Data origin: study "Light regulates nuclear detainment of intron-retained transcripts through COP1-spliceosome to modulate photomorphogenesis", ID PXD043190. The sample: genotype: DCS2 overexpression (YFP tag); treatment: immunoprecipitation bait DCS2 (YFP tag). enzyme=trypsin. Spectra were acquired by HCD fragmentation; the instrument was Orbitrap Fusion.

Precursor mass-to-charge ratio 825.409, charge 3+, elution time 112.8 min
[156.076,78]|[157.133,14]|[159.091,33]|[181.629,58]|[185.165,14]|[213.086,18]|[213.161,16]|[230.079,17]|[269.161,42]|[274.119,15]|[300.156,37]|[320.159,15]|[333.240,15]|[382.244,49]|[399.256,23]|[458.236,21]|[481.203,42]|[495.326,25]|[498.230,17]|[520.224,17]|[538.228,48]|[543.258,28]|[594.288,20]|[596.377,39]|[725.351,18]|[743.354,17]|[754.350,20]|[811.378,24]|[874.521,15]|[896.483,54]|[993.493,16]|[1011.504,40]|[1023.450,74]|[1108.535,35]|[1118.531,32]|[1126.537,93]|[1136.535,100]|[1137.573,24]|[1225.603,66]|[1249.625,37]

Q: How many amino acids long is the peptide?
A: 25 residues.

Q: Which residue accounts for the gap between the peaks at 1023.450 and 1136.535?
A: The gap is 113.085, which matches leucine or isoleucine (L/I), residue mass 113.084.

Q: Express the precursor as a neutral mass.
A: M = (m/z − 1.00728) × 3 = 2473.205 Da.

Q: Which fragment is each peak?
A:
156.08,y1 +H
269.16,y2 +I
382.24,y3 +L
495.33,y4 +L
596.38,y5 +T
896.48,y9
1011.50,y10 +D
1126.54,y11 +D
1225.60,y12 +V
300.16,b3 +ALD
543.26,b5 +WG
754.35,b8 +PGG
811.38,b9 +G
1023.45,b11 +PD
1136.54,b12 +L
1249.63,b13 +I
993.49,y10-H2O
1108.54,y11-H2O
1118.53,b12-H2O
157.13,a2
185.17,internal-IV-CO
213.09,internal-PD
213.16,internal-IV
230.08,internal-DGG
481.20,internal-PGGGPD
159.09,imm. W

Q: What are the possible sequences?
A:
1. ALDWGPGGGPDLIVDDGGDATLLIH	99%

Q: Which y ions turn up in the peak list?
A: y1, y2, y3, y4, y5, y9, y10, y11 and y12.

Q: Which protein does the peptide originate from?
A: Adenosylhomocysteinase 1 (SAHH1, O23255), residues 124 to 148 (shared; other genes: 4).

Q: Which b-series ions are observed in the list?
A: b3, b5, b8, b9, b11, b12 and b13.

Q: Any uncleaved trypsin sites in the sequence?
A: Missed sites: 0.